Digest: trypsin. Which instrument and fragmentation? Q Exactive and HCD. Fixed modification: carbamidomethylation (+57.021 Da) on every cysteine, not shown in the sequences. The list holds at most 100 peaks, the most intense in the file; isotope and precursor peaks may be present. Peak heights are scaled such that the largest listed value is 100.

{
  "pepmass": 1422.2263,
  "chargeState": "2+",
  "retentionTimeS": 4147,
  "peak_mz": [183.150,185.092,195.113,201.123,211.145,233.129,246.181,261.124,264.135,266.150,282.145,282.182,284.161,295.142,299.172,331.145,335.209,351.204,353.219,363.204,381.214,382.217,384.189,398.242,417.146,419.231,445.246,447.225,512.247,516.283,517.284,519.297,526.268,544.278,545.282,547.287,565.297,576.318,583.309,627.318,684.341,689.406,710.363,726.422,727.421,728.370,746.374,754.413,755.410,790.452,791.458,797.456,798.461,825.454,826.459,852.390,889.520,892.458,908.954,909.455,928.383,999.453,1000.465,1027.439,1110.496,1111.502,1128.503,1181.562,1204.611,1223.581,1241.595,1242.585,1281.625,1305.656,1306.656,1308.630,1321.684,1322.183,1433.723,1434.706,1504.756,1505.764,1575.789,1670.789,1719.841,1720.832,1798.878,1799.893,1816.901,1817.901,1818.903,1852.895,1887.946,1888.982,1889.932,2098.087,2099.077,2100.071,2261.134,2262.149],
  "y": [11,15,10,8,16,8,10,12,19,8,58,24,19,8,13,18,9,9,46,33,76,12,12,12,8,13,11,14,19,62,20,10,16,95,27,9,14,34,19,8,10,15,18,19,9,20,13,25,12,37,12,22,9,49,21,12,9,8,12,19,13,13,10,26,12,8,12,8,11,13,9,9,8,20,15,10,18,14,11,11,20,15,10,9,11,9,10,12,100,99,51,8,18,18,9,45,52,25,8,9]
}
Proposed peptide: TTPPSVYPLAPGSAAQTN[-17.0265]SMVTLGCLVK
Certainty: more likely than not
Measured neutral mass: 2842.438 Da
Fragment assignments:
ion	m/z
b2-18	185.092
y2	246.181
internal PSV-18	266.150
b3-18	282.145
internal PLA	282.182
internal PSV	284.161
internal LGC	331.145
internal PPSV	381.214
internal PPSV iso1	382.217
internal PGSAA	384.189
internal TN[-17.0265]SM	417.146
internal YPLA	445.246
internal PSVY	447.225
internal PGSAAQ	512.247
y4	519.297
internal PPSVY	544.278
internal PPSVY iso1	545.282
b6-18	565.297
y5	576.318
b6	583.309
y6	689.406
b7-18	728.370
b7	746.374
y7	790.452
y7 iso1	791.458
y8	889.520
y18^2	908.954
y18^2 iso1	909.455
y11	1204.611
y12	1305.656
y12 iso1	1306.656
b14-18	1321.684
y13	1433.723
y14	1504.756
y14 iso1	1505.764
y15	1575.789
y17	1719.841
y17 iso1	1720.832
y18-18	1798.878
y18-17	1799.893
y18	1816.901
y18 iso1	1817.901
y18 iso2	1818.903
y19	1887.946
y21	2098.087
y21 iso1	2099.077
y21 iso2	2100.071
y22	2261.134
y22 iso1	2262.149